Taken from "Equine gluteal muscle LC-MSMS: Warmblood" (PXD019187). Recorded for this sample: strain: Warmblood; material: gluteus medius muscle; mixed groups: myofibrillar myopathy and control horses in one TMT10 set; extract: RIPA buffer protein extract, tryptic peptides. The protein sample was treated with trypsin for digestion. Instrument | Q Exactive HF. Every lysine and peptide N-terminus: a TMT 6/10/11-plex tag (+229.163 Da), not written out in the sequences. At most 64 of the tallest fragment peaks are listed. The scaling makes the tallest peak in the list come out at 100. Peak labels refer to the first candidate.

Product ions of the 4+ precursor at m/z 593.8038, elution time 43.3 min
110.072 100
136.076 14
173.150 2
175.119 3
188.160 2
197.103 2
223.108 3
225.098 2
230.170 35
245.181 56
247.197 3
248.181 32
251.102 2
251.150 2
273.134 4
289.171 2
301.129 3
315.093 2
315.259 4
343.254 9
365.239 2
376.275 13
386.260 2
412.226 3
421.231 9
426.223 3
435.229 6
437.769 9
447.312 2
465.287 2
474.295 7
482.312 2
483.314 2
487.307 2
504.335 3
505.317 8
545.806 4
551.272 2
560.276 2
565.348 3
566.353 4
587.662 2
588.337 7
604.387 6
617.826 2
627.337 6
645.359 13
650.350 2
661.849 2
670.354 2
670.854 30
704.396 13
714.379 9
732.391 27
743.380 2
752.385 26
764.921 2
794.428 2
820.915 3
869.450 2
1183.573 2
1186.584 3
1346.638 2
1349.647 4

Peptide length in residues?
The peptide is 16 residues long.

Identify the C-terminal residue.
Lysine, symbol K.

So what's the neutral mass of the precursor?
Result 2371.186 Da; calc: (m/z − 1.00728) × 4.

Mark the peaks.
376.275 y1+; 505.317 y2+; 604.387 y3+; 437.769 y5++; 545.806 y7++; 627.337 y8++; 670.854 y9++; 752.385 y10++; 820.915 y11++; 343.254 b1+; 474.295 b2+; 588.337 b3+; 645.359 b4+; 732.391 b5+; 869.450 b6+; 435.229 b6++; 560.276 b8++; 487.307 y2-H2O+; 661.849 y9-H2O++; 743.380 y10-H2O++; 714.379 b5-H2O+; 426.223 b6-H2O++; 551.272 b8-H2O++; 315.259 a1+; 704.396 a5+; 197.103 SH-CO internal; 223.108 YS-CO internal; 225.098 SH internal; 251.102 YS internal; 273.134 HY-CO internal; 301.129 HY internal; 110.072 immonium H; 136.076 immonium Y; 230.170 tag ion

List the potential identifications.
IMNGSHYSYSENRVEK
Confidence in the match: very high